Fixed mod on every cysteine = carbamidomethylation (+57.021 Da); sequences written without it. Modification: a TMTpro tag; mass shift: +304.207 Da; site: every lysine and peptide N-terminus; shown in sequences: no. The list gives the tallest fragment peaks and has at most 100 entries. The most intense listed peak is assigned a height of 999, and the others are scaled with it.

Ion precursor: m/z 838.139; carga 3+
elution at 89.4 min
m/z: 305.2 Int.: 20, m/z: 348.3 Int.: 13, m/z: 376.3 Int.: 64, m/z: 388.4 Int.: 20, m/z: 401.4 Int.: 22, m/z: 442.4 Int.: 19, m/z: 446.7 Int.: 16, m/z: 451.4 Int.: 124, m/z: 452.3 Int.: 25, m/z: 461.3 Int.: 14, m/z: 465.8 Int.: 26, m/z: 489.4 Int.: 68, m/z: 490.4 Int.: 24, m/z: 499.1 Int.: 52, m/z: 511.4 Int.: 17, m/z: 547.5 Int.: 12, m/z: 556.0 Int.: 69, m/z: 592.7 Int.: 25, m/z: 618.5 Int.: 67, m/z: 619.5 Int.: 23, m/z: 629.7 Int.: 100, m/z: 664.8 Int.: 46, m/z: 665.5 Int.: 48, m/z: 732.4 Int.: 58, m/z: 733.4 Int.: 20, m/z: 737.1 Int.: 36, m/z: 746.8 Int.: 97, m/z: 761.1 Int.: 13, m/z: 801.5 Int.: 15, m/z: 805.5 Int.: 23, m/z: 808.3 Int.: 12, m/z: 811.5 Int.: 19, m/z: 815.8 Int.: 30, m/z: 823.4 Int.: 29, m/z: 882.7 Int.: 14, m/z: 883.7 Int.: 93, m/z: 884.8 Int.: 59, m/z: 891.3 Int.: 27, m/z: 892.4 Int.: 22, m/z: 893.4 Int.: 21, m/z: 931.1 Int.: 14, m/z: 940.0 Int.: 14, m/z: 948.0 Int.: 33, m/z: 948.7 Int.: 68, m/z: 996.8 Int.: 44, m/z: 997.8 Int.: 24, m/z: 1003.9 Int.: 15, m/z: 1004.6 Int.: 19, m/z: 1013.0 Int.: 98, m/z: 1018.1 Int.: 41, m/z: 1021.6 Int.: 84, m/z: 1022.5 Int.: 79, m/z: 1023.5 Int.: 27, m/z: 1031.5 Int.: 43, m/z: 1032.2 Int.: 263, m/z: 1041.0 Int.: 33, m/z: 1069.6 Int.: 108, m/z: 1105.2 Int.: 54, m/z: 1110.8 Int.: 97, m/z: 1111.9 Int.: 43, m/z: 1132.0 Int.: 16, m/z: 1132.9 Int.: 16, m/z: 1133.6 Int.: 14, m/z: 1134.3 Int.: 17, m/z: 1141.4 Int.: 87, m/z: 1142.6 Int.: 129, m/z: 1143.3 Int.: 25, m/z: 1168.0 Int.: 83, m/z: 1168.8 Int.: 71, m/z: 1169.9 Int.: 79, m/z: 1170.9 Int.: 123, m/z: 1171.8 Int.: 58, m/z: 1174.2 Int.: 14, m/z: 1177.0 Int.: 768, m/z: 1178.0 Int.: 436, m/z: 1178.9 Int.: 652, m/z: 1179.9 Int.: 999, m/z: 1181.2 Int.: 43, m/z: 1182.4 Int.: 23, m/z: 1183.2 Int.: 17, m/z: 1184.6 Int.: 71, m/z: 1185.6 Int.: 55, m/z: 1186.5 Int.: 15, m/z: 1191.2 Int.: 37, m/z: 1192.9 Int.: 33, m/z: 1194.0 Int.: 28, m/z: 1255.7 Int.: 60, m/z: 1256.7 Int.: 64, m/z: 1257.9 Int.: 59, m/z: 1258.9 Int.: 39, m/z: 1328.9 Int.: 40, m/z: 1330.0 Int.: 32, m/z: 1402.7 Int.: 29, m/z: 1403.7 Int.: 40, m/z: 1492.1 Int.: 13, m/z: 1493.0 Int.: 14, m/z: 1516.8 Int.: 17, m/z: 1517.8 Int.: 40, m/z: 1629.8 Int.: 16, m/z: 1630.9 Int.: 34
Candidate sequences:
1) AIENCEYAFNLKK | very high, 99%
Modifications: only the fixed ones
Formula: C95[13C]21H185N21[15N]6O31S
Intensity explained: 24%
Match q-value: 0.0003
Taxon: Homo sapiens
Measured neutral mass: 2511.395 Da
Peak identities:
- y1, 451.4
- y5^2+, 629.7
- y11^2+, 1013.0
- y4, 1110.8
- y7^2+, 746.8
- y2, 883.7
- b6, 1021.6
- b7, 1184.6
- y4^2+, 556.0
- b2, 489.4
- b3, 618.5
- b1, 376.3
- b8, 1255.7
- y2 isotope, 884.8
- b4, 732.4
- b7 isotope, 1185.6
- y3, 996.8
- b12^2+, 1031.5
- y4 isotope, 1111.9
- y6, 1328.9
- y10^2+, 948.0
- y6 isotope, 1330.0
- b9, 1402.7
- y9^2+, 891.3
- y1 isotope, 452.3
- b2 isotope, 490.4
- y3 isotope, 997.8
- b4 isotope, 733.4
- b10, 1516.8
- b11, 1629.8

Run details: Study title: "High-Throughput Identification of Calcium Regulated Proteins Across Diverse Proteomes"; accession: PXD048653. Source species: Homo sapiens. Conditions of this sample: strain: HEK293T; material: cell lysate, soluble fraction after heating; treatment: thermal gradient 42-62 °C (PISA); fraction: 2. Proteolysis was carried out with trypsin. Spectra from Orbitrap Eclipse, fragmentation method CID. MS2 resolution: low (0.5 m/z tolerance).